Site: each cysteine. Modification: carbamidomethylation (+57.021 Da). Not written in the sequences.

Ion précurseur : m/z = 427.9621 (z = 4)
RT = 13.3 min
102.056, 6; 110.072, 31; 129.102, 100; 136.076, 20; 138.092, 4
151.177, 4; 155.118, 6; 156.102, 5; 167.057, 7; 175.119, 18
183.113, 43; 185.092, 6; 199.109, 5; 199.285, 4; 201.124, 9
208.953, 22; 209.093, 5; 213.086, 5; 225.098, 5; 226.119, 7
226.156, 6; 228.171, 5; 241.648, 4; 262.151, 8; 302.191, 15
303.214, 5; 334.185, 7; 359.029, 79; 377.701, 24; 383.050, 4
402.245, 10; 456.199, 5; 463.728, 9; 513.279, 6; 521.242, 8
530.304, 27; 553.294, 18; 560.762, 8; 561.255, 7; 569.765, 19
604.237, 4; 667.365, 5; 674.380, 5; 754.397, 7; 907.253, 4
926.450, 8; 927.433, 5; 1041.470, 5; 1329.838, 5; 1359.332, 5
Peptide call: EVVKDPDGDSHQNIR
Probability correct: 99%
Could also be: none found
Modified residues: none | Precursor neutral mass: 1707.819 Da | Order not fixed by the main ion series: E1-D5, G8-D9, N13-I14
Fragment annotation: 175.119 y1 | 402.245 y3 | 530.304 y4 | 667.365 y5 | 334.185 y5++ | 754.397 y6 | 377.701 y6++ | 926.450 y8 | 463.728 y8++ | 1041.470 y9 | 521.242 y9++ | 569.765 y10++ | 513.279 y4-NH3 | 560.762 y10-H2O++ | 561.255 y10-NH3++ | 553.294 b5-H2O | 102.056 a1 | 201.124 a2 | 110.072 immonium H

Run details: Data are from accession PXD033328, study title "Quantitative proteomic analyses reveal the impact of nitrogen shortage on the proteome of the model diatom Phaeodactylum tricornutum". Source species: Phaeodactylum tricornutum. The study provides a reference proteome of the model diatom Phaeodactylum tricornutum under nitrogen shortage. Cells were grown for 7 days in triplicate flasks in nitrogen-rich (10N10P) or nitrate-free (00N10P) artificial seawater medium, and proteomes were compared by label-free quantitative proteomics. The sample: strain: Pt1 CCMP2561; material: cells; time: 7 days. The proteins had been digested by trypsin. Spectra were recorded on Q Exactive HF using HCD fragmentation.